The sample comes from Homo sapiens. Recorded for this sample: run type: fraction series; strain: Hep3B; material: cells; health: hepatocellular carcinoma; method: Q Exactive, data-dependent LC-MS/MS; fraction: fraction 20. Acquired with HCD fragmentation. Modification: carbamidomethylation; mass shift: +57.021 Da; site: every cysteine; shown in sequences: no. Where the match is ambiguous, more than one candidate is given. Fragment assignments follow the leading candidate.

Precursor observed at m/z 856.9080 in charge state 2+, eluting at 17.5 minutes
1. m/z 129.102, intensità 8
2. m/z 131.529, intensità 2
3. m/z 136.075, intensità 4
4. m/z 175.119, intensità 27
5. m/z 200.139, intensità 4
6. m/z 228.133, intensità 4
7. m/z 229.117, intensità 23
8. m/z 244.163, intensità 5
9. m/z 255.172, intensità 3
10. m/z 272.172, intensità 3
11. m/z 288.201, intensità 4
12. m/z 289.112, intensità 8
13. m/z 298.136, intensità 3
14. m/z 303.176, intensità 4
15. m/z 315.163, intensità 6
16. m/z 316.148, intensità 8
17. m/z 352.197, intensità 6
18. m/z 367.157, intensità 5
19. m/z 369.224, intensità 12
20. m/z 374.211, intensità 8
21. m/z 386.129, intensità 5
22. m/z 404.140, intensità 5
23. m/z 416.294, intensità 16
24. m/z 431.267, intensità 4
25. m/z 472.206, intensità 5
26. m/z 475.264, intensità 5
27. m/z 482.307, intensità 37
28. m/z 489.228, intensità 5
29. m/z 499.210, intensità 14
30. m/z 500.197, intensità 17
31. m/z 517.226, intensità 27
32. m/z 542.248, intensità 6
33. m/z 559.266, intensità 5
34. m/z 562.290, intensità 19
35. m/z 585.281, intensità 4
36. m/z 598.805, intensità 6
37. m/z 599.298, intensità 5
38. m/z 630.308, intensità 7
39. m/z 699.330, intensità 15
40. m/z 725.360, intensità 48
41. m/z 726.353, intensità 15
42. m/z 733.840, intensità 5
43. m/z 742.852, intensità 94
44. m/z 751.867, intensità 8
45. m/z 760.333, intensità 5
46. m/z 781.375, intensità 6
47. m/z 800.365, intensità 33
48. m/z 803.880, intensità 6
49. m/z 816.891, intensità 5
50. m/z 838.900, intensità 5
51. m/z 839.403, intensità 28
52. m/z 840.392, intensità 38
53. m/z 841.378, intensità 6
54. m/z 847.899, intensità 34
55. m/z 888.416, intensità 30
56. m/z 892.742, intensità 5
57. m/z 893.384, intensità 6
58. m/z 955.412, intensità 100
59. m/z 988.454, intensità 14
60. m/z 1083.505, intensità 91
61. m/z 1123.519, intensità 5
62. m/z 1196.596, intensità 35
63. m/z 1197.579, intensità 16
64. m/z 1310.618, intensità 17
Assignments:
| m/z | ion |
|---|---|
| 175.119 | y1+ +R |
| 303.176 | y2+ +Q |
| 374.211 | y3+ +A |
| 475.264 | y4+ +T |
| 562.290 | y5+ +S |
| 725.360 | y6+ +Y |
| 840.392 | y7+ +D |
| 955.412 | y8+ +D |
| 1083.505 | y9+ +K |
| 542.248 | y9++ |
| 1196.596 | y10+ +L |
| 598.805 | y10++ |
| 1310.618 | y11+ +N |
| 699.330 | y12++ +S |
| 742.852 | y13++ +S |
| 800.365 | y14++ +D |
| 229.117 | b2+ +ID |
| 316.148 | b3+ +S |
| 517.226 | b5+ +SN |
| 630.308 | b6+ +L |
| 988.454 | b9+ +KDD |
| 733.840 | y13-H2O++ |
| 298.136 | b3-H2O+ |
| 499.210 | b5-H2O+ |
| 500.197 | b5-NH3+ |
| 489.228 | a5+ |
| 847.899 | precursor-H2O++ |
| 200.139 | internal-NL-CO |
| 228.133 | internal-NL |
| 289.112 | internal-SSN |
| 315.163 | internal-SNL |
| 404.140 | internal-DSSN |
| 136.075 | imm. Y |
Candidate: IDSSNLKDDYSTAQR (99%)
Bond coverage: 14 of 14 | Observed mass: 1711.801 Da | Stretches of unproven order: none